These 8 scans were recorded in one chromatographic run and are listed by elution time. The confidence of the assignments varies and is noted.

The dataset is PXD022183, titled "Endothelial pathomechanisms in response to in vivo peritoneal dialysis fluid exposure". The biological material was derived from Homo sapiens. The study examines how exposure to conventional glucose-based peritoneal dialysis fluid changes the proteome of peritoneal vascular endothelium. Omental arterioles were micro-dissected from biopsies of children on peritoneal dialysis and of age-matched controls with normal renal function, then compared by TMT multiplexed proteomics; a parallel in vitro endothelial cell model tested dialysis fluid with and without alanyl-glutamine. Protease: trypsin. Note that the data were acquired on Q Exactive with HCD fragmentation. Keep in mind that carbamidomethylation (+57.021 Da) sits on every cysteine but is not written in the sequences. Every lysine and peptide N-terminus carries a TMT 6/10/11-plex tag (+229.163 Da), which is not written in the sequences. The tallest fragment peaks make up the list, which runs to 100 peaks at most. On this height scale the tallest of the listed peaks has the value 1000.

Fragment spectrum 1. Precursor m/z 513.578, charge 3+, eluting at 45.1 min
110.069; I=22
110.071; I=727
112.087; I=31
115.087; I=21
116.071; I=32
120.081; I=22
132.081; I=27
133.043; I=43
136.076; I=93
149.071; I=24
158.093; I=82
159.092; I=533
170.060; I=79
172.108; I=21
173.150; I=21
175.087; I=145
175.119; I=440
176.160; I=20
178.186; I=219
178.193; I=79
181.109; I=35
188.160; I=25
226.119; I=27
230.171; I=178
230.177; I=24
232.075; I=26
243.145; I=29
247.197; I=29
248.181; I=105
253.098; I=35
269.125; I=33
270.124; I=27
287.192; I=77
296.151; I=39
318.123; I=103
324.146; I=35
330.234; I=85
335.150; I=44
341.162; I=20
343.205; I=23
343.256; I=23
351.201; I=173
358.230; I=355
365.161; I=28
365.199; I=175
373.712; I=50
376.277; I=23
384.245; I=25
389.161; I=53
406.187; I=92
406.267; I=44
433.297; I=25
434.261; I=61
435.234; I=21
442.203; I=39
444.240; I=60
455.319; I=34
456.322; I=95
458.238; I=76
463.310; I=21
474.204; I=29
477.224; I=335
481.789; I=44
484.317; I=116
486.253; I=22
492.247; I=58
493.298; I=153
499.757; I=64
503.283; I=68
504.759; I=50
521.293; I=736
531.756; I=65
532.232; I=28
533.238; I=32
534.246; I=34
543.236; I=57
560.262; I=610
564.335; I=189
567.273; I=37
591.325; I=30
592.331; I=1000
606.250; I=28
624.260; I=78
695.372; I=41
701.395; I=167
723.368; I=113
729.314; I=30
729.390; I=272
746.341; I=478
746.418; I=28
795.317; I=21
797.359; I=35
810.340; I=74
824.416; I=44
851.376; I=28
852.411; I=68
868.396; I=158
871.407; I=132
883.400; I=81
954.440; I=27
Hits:
  QYAHWM[Oxidation]AACR	99%
Monoisotopic mass: 1537.7121 Da; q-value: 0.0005; Neutral mass: 1537.712 Da; Residues the ladder does not order: none
What each peak is:
- y1, 175.119
- y2, 335.150
- y3, 406.187
- y4, 477.224
- y5, 624.260
- y6, 810.340
- y7++, 474.204
- b1, 358.230
- b2, 521.293
- b3, 592.331
- b4, 729.390
- b4++, 365.199
- b5++, 458.238
- b6++, 531.756
- b7++, 567.273
- y1-NH3, 158.093
- y2-NH3, 318.123
- y3-NH3, 389.161
- y5-CH4SO, 560.262
- y6-CH4SO, 746.341
- y7-CH4SO, 883.400
- y7-CH4SO++, 442.203
- y8-CH4SO, 954.440
- b2-H2O, 503.283
- a1, 330.234
- a2, 493.298
- a3, 564.335
- a4, 701.395
- prec-CH4SO+++, 492.247
- int. AC, 232.075
- int. HW-CO, 296.151
- int. HW, 324.146
- Imm-H, 110.071
- Imm-R-NH3, 112.087
- Imm-C(cam), 133.043
- Imm-Y, 136.076
- Imm-W, 159.092
- cleaved tag, 230.171

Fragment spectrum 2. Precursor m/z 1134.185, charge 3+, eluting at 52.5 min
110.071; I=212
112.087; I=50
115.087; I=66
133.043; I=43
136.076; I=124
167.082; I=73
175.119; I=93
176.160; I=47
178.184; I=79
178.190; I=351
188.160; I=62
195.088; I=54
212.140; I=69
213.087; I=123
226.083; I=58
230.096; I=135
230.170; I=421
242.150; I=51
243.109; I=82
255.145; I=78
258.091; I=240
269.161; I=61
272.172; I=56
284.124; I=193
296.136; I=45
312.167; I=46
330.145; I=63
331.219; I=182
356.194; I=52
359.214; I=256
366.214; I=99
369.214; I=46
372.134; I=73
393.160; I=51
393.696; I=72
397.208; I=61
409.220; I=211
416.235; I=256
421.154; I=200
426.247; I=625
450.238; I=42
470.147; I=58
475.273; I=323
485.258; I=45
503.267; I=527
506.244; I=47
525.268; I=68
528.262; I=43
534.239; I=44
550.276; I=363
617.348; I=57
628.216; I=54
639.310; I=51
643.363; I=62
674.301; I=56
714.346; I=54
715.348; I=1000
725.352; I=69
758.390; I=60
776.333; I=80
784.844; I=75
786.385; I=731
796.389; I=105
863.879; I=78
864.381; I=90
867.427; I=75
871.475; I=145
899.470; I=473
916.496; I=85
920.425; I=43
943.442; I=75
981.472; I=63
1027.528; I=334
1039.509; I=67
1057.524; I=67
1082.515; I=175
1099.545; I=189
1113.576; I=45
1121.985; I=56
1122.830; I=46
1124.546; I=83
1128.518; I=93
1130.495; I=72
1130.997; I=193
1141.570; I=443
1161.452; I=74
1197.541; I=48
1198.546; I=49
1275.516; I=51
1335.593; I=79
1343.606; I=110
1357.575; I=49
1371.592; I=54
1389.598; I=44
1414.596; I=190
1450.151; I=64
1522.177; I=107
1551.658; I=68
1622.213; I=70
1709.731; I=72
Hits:
  EGSPDALQNPCYIGTHGCDTNAACRPGPR	99%
Monoisotopic mass: 3399.5346 Da; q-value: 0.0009; Neutral mass: 3399.533 Da; Residues the ladder does not order: P4-D5, P10-Y12, G14-T15, H16-D19, T20-R25, P26-G27
What each peak is:
- y1, 175.119
- y2, 272.172
- y4, 426.247
- y10, 1099.545
- y10++, 550.276
- y14++, 784.844
- y16++, 863.879
- y17++, 920.425
- y20++, 1130.495
- y24++, 1343.606
- b1, 359.214
- b2, 416.235
- b3, 503.267
- b5, 715.348
- b6, 786.385
- b7, 899.470
- b8, 1027.528
- b9, 1141.570
- y2-NH3, 255.145
- y3-NH3, 312.167
- y4-NH3, 409.220
- y6-NH3, 725.352
- y7-NH3, 796.389
- y8-NH3, 867.427
- y9-NH3, 981.472
- y10-NH3, 1082.515
- y11-NH3, 1197.541
- y12-NH3, 1357.575
- y13-NH3, 1414.596
- y14-NH3, 1551.658
- y14-NH3++, 776.333
- y16-NH3, 1709.731
- y20-NH3++, 1121.985
- b3-H2O, 485.258
- b9-NH3, 1124.546
- a1, 331.219
- a3, 475.273
- a6, 758.390
- a7, 871.475
- a9, 1113.576
- prec-NH3+++, 1128.518
- int. HG, 195.088
- int. PD, 213.087
- int. PC-CO, 230.096
- int. LQ, 242.150
- int. QN, 243.109
- int. PC, 258.091
- int. PDA, 284.124
- int. GTH, 296.136
- int. LQN, 356.194
- int. NPC, 372.134
- int. PDAL, 397.208
- int. PCY, 421.154
- int. HGCD, 470.147
- int. PDALQ, 525.268
- int. PCYI, 534.239
- int. PDALQN, 639.310
- Imm-H, 110.071
- Imm-R-NH3, 112.087
- Imm-C(cam), 133.043
- Imm-Y, 136.076
- cleaved tag, 230.170
- y16++ isotope, 864.381
- y20++ isotope, 1130.997
- y11-NH3 isotope, 1198.546

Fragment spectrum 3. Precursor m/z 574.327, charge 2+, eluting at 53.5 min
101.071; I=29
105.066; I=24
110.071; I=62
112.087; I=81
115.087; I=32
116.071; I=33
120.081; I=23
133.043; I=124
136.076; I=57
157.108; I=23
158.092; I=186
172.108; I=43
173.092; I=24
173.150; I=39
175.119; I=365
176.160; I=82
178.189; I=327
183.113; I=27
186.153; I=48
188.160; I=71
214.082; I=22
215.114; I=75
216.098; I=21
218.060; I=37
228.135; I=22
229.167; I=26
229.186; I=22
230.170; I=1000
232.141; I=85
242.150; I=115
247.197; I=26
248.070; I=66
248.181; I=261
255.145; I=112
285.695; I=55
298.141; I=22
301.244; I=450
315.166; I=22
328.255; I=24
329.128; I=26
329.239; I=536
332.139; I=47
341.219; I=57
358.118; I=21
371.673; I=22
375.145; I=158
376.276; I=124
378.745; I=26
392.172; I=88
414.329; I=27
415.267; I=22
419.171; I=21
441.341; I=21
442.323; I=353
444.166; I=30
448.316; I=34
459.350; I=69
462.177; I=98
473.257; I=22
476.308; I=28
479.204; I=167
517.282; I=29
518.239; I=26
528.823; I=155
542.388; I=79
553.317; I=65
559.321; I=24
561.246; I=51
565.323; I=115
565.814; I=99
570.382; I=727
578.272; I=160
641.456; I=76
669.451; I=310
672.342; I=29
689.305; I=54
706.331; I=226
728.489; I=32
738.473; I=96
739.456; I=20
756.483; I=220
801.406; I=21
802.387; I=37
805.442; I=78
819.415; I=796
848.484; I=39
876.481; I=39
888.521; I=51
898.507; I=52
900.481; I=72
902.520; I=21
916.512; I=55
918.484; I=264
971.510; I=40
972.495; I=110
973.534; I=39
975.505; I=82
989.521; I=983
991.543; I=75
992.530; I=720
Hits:
  VLQVSCGR	99%
Monoisotopic mass: 1146.6382 Da; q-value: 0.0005; Neutral mass: 1146.639 Da; Residues the ladder does not order: none
What each peak is:
- y1, 175.119
- y2, 232.141
- y3, 392.172
- y4, 479.204
- y5, 578.272
- y6, 706.331
- y7, 819.415
- b1, 329.239
- b2, 442.323
- b3, 570.382
- b4, 669.451
- b5, 756.483
- b6, 916.512
- b7, 973.534
- y1-H2O, 157.108
- y1-NH3, 158.092
- y2-NH3, 215.114
- y3-NH3, 375.145
- y4-NH3, 462.177
- y5-NH3, 561.246
- y6-NH3, 689.305
- y7-H2O, 801.406
- y7-NH3, 802.387
- b5-H2O, 738.473
- b5-NH3, 739.456
- b6-H2O, 898.507
- a1, 301.244
- a2, 414.329
- a3, 542.388
- a4, 641.456
- a5, 728.489
- a6, 888.521
- prec-H2O++, 565.323
- prec-NH3++, 565.814
- int. CG, 218.060
- int. QV, 228.135
- int. LQ, 242.150
- int. SC, 248.070
- int. QVS, 315.166
- int. LQV, 341.219
- Imm-Q, 101.071
- Imm-R-NH3, 112.087
- Imm-C(cam), 133.043
- cleaved tag, 230.170

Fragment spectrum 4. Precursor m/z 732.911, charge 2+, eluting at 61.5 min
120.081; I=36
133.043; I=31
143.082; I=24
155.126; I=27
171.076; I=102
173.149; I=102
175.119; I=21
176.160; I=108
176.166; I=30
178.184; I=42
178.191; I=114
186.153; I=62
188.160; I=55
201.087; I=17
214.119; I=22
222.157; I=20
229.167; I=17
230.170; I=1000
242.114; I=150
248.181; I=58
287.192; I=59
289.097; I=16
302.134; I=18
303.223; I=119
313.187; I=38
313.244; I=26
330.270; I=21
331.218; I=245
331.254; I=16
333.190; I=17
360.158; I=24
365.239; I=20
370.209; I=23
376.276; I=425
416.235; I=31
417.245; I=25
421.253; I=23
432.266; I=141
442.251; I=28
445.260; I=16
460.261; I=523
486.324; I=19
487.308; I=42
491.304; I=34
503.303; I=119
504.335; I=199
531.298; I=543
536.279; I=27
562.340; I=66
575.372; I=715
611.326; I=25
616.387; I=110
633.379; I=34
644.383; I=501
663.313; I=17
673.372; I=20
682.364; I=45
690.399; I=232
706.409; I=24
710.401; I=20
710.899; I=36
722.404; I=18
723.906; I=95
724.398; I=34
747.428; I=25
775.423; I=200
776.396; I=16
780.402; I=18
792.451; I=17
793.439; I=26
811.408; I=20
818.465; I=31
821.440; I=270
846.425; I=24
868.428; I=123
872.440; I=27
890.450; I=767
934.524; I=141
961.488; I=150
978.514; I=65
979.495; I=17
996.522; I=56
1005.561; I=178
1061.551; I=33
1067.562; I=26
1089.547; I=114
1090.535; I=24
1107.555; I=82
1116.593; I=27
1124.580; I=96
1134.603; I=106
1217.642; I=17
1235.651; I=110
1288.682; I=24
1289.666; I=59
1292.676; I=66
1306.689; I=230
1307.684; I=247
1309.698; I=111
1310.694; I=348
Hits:
  TEALMDAQK	99%
Monoisotopic mass: 1463.8060 Da; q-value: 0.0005; Neutral mass: 1463.807 Da; Residues the ladder does not order: none
What each peak is:
- y1, 376.276
- y2, 504.335
- y3, 575.372
- y4, 690.399
- y5, 821.440
- y6, 934.524
- y7, 1005.561
- y8, 1134.603
- b1, 331.218
- b2, 460.261
- b3, 531.298
- b4, 644.383
- b5, 775.423
- b6, 890.450
- b7, 961.488
- b8, 1089.547
- y2-H2O, 486.324
- y2-NH3, 487.308
- y4-NH3, 673.372
- y8-H2O, 1116.593
- b2-H2O, 442.251
- b6-H2O, 872.440
- a1, 303.223
- a2, 432.266
- a3, 503.303
- a4, 616.387
- a5, 747.428
- a8, 1061.551
- prec-H2O++, 723.906
- prec-NH3++, 724.398
- int. EA, 201.087
- int. LMD, 360.158
- cleaved tag, 230.170

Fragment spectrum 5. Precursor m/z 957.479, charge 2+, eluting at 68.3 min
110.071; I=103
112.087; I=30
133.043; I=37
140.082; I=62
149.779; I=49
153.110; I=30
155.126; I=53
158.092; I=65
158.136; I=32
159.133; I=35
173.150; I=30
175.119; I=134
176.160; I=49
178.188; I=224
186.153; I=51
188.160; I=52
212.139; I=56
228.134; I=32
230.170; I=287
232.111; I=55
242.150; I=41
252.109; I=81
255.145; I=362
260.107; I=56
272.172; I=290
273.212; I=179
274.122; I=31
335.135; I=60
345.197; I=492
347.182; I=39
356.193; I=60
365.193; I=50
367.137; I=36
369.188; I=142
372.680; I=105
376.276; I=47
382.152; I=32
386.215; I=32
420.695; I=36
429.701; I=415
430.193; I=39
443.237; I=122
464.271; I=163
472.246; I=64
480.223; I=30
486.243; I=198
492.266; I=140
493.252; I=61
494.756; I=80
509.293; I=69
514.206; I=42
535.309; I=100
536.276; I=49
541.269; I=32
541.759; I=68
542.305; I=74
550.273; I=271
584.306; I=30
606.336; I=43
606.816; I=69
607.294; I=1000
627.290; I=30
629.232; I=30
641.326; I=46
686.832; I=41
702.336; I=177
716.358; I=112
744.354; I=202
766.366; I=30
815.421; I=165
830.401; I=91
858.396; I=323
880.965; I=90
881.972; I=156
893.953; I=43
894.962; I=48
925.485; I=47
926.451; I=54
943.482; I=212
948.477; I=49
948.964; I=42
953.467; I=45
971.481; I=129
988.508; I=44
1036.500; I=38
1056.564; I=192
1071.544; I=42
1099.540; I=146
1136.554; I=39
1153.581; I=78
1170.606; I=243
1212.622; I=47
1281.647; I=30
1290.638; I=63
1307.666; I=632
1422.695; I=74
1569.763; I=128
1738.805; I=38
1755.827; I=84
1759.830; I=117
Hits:
  DFDHNLQLCVGNPR	99%
Monoisotopic mass: 1912.9417 Da; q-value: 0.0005; Neutral mass: 1912.943 Da; Residues the ladder does not order: none
What each peak is:
- y1, 175.119
- y2, 272.172
- y3, 386.215
- y4, 443.237
- y5, 542.305
- y6, 702.336
- y7, 815.421
- y8, 943.482
- y8++, 472.246
- y9, 1056.564
- y10, 1170.606
- y11, 1307.666
- y12, 1422.695
- y13, 1569.763
- b1, 345.197
- b2, 492.266
- b3, 607.294
- b4, 744.354
- b5, 858.396
- b6, 971.481
- b7, 1099.540
- b7++, 550.273
- b8, 1212.622
- b8++, 606.816
- b9++, 686.832
- y1-NH3, 158.092
- y2-NH3, 255.145
- y3-NH3, 369.188
- y8-NH3, 926.451
- y10-NH3, 1153.581
- y11-NH3, 1290.638
- b6-H2O, 953.467
- b7-H2O++, 541.269
- b7-NH3++, 541.759
- a2, 464.271
- a4, 716.358
- a5, 830.401
- a7, 1071.544
- prec-H2O++, 948.477
- prec-NH3++, 948.964
- int. NL, 228.134
- int. CV-CO, 232.111
- int. LQ, 242.150
- int. HN, 252.109
- int. CV, 260.107
- int. LC, 274.122
- int. NLQ, 356.193
- int. HNL, 365.193
- int. DHN, 367.137
- int. DHNL, 480.223
- int. HNLQ, 493.252
- int. FDHN, 514.206
- Imm-H, 110.071
- Imm-R-NH3, 112.087
- Imm-C(cam), 133.043
- cleaved tag, 230.170

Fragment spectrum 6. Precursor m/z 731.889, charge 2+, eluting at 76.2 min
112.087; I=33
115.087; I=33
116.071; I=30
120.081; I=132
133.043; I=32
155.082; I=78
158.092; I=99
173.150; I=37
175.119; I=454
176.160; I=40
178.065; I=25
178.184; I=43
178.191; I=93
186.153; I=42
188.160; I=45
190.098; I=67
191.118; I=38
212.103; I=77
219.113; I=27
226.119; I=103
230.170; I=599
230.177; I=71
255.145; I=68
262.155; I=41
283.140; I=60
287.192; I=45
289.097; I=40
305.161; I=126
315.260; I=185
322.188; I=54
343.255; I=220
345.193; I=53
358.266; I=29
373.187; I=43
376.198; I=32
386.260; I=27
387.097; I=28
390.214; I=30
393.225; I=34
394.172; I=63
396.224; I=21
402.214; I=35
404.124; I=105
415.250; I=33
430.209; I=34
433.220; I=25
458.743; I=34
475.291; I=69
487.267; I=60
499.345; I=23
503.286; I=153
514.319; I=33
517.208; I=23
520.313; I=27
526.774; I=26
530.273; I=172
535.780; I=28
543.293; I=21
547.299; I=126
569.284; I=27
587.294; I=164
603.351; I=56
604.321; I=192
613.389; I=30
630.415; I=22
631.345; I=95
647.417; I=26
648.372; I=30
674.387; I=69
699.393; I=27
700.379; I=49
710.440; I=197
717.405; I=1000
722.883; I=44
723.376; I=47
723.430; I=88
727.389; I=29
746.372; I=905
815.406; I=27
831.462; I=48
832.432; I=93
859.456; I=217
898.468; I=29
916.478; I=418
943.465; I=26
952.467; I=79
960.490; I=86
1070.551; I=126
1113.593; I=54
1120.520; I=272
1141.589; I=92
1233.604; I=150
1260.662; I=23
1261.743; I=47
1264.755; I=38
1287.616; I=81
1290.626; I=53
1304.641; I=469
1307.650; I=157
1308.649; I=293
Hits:
  LCQDLGPGAFR	99%
Monoisotopic mass: 1461.7601 Da; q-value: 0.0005; Neutral mass: 1461.763 Da; Residues the ladder does not order: P7-G8
What each peak is:
- y1, 175.119
- y2, 322.188
- y3, 393.225
- y5, 547.299
- y6, 604.321
- y7, 717.405
- y8, 832.432
- y9, 960.490
- y10, 1120.520
- b1, 343.255
- b2, 503.286
- b3, 631.345
- b4, 746.372
- b5, 859.456
- b6, 916.478
- b8, 1070.551
- b9, 1141.589
- y1-NH3, 158.092
- y2-NH3, 305.161
- y3-NH3, 376.198
- y4-NH3, 433.220
- y5-NH3, 530.273
- y6-NH3, 587.294
- y7-NH3, 700.379
- y8-NH3, 815.406
- y9-NH3, 943.465
- b6-H2O, 898.468
- a1, 315.260
- a2, 475.291
- a3, 603.351
- a5, 831.462
- a9, 1113.593
- prec-H2O++, 722.883
- prec-NH3++, 723.376
- int. GP, 155.082
- int. AF-CO, 191.118
- int. GPG, 212.103
- int. AF, 219.113
- int. PGA, 226.119
- int. GPGA, 283.140
- int. CQ, 289.097
- int. PGAF, 373.187
- int. CQD, 404.124
- int. CQDL, 517.208
- Imm-R-NH3, 112.087
- Imm-F, 120.081
- Imm-C(cam), 133.043
- cleaved tag, 230.170

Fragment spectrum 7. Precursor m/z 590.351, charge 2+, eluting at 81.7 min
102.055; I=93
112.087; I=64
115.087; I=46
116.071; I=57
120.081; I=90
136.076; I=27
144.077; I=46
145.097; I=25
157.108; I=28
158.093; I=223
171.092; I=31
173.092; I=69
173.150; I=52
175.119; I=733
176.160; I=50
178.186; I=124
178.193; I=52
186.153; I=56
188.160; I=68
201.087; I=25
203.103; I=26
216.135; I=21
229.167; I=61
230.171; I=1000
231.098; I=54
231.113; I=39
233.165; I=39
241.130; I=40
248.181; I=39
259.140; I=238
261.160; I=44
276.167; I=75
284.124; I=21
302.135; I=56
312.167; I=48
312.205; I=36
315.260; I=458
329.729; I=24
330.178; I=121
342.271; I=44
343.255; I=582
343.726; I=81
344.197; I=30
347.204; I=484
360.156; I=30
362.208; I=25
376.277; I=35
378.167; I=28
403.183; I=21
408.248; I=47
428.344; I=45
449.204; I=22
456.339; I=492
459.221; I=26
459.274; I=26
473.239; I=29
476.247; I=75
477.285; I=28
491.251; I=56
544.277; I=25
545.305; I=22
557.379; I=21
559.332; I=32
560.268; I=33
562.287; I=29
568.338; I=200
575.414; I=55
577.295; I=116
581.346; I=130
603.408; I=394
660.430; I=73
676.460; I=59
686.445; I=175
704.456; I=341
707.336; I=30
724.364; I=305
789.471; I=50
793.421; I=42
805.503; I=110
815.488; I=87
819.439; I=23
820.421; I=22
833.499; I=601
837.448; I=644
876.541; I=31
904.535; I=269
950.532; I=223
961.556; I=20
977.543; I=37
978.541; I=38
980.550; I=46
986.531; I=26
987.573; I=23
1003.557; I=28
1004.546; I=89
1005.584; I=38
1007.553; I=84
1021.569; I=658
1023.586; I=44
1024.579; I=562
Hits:
  ILFTEATR	99%
Monoisotopic mass: 1178.6862 Da; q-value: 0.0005; Neutral mass: 1178.687 Da; Residues the ladder does not order: none
What each peak is:
- y1, 175.119
- y2, 276.167
- y3, 347.204
- y4, 476.247
- y5, 577.295
- y6, 724.364
- y7, 837.448
- b1, 343.255
- b2, 456.339
- b3, 603.408
- b4, 704.456
- b5, 833.499
- b6, 904.535
- b7, 1005.584
- y1-H2O, 157.108
- y1-NH3, 158.093
- y2-NH3, 259.140
- y3-NH3, 330.178
- y4-NH3, 459.221
- y5-NH3, 560.268
- y6-NH3, 707.336
- y7-H2O, 819.439
- y7-NH3, 820.421
- b4-H2O, 686.445
- b5-H2O, 815.488
- b7-H2O, 987.573
- a1, 315.260
- a2, 428.344
- a3, 575.414
- a4, 676.460
- a5, 805.503
- a6, 876.541
- prec-H2O++, 581.346
- int. AT-CO, 145.097
- int. AT, 173.092
- int. EA, 201.087
- int. TE-CO, 203.103
- int. TE, 231.098
- int. LF-CO, 233.165
- int. LF, 261.160
- int. TEA-H2O, 284.124
- int. TEA, 302.135
- int. LFT-H2O, 344.197
- int. FTE-H2O, 360.156
- int. LFT, 362.208
- int. FTE, 378.167
- int. TEAT, 403.183
- int. FTEA, 449.204
- int. LFTE, 491.251
- Imm-E, 102.055
- Imm-R-NH3, 112.087
- Imm-F, 120.081
- cleaved tag, 230.171

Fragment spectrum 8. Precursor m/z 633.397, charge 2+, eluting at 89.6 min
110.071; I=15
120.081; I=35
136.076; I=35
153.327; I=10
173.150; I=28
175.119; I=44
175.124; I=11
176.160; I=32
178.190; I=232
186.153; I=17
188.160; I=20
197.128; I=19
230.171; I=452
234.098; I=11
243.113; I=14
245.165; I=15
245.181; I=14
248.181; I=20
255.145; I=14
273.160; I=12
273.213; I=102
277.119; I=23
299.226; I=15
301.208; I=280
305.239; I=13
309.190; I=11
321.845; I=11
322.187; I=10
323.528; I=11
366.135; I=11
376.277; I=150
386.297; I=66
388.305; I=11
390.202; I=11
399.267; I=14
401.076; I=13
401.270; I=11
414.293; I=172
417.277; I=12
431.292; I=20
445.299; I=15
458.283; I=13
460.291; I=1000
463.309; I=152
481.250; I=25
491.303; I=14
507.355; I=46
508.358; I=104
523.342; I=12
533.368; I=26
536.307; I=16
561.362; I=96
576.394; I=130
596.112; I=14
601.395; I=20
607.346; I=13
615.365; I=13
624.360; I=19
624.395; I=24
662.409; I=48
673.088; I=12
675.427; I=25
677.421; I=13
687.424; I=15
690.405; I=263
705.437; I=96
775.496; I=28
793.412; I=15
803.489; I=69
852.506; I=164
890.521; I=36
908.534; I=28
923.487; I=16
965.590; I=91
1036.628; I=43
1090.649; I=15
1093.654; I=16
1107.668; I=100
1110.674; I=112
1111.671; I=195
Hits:
  ALFEISK	75%
  AIFELSK	25%
Mass alone cannot separate the I and L versions.
Neutral mass: 1264.779 Da
What each peak is (first sequence):
- y1, 376.277
- y2, 463.309
- y3, 576.394
- y4, 705.437
- y5, 852.506
- y6, 965.590
- b1, 301.208
- b2, 414.293
- b3, 561.362
- b4, 690.405
- b5, 803.489
- b6, 890.521
- y2-H2O, 445.299
- y4-H2O, 687.424
- a1, 273.213
- a2, 386.297
- a3, 533.368
- a4, 662.409
- a5, 775.496
- prec-H2O++, 624.395
- int. LFE, 390.202
- Imm-F, 120.081
- cleaved tag, 230.171